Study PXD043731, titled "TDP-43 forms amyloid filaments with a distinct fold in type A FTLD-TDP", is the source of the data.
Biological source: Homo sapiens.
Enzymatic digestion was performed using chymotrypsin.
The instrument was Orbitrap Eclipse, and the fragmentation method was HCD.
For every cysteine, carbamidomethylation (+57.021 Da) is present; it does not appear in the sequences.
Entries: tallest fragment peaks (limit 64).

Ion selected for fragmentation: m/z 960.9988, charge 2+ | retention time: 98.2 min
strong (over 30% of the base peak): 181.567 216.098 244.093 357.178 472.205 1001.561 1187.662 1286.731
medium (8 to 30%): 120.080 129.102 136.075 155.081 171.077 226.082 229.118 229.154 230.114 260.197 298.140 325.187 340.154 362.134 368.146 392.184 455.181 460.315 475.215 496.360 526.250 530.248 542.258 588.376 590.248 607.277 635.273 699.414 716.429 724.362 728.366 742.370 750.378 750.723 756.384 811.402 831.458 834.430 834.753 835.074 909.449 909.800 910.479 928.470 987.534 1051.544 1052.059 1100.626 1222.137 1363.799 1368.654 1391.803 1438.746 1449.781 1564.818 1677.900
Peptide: NELDYVSVGLDQQTVKL, probability 99%
Elemental formula: C84H137N21O30 | Calculated mass: 1919.9840 Da | Bonds covered: 12 of 16 | Species: Homo sapiens | Order taken from the database: N1-E2, G9-L10, T14-V15, K16-L17
Assigned peaks: 136.075 -> immonium Y; 216.098 -> a2; 226.082 -> b2-H2O; 229.118 -> internal-LD; 230.114 -> internal-QT; 244.093 -> b2; 260.197 -> y2; 340.154 -> b3-NH3; 357.178 -> b3; 392.184 -> internal-LDY; 455.181 -> b4-NH3; 460.315 -> y4; 472.205 -> b4; 588.376 -> y5; 635.273 -> b5; 716.429 -> y6; 831.458 -> y7; 1001.561 -> y9; 1100.626 -> y10; 1187.662 -> y11; 1286.731 -> y12; 1449.781 -> y13; 1564.818 -> y14; 1677.900 -> y15